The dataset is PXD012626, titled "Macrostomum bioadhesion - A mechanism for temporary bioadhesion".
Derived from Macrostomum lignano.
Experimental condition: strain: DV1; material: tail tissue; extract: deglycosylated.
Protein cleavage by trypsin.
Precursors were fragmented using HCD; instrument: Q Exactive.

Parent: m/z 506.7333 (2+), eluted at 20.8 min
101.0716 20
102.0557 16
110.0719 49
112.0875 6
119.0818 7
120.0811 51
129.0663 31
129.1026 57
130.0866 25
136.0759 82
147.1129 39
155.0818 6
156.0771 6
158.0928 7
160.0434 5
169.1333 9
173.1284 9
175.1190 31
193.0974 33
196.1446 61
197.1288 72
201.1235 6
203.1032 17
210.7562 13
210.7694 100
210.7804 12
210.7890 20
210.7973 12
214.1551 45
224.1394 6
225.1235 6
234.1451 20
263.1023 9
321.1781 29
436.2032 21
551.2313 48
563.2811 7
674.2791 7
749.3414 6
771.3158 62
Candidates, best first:
#1 QIGYDDSSK, 99%
Mods: none
Error: +1.1 ppm
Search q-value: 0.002
Neutral mass: 1011.452 Da
Order not shown by the fragments: Q1-I2, G3-Y4
Assigned peaks:
- y1, 147.11
- y2, 234.15
- y3, 321.18
- y4, 436.20
- y5, 551.23
- y7, 771.32
- y1-H2O, 129.10
- y1-NH3, 130.09
- b2-H2O, 224.14
- b2-NH3, 225.12
- b6-H2O, 674.28
- a1, 101.07
- a2, 214.16
- immonium Y, 136.08